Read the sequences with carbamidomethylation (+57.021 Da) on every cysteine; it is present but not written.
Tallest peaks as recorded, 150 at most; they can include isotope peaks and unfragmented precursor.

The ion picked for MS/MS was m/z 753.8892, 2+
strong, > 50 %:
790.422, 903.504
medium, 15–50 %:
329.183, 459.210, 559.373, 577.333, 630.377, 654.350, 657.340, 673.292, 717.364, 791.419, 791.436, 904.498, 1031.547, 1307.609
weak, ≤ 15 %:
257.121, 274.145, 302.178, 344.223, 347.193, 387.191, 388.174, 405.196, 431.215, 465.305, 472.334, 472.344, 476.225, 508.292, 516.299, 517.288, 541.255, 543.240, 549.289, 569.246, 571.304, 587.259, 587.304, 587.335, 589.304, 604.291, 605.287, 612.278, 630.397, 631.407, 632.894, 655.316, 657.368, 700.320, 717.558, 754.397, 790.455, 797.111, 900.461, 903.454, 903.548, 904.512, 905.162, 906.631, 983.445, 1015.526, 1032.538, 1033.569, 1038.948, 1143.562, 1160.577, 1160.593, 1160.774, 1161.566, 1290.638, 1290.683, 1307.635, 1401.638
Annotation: 630.397 y6, 790.422 y7 +C, 903.504 y8 +L, 1031.547 y9 +Q, 1160.593 y10 +E, 654.350 y11++ +F, 717.364 b6, 1143.562 y10-NH3, 1290.638 y11-NH3, 700.320 b6-NH3, 791.419 y7 isotope, 904.512 y8 isotope
Top hit: AQFEQLCASLLAR
Confidence: 99%
Precursor error: -1.5 ppm; Intensity explained: 35%; Protein's organism: Mus musculus; Stretches of unproven order: A1-Q2, A8-R13

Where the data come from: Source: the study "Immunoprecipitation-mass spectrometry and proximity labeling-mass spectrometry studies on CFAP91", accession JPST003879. The sample originates from Mus musculus. The sample: method: nanoLC-MS/MS, timsTOF Pro. The proteins had been digested by trypsin.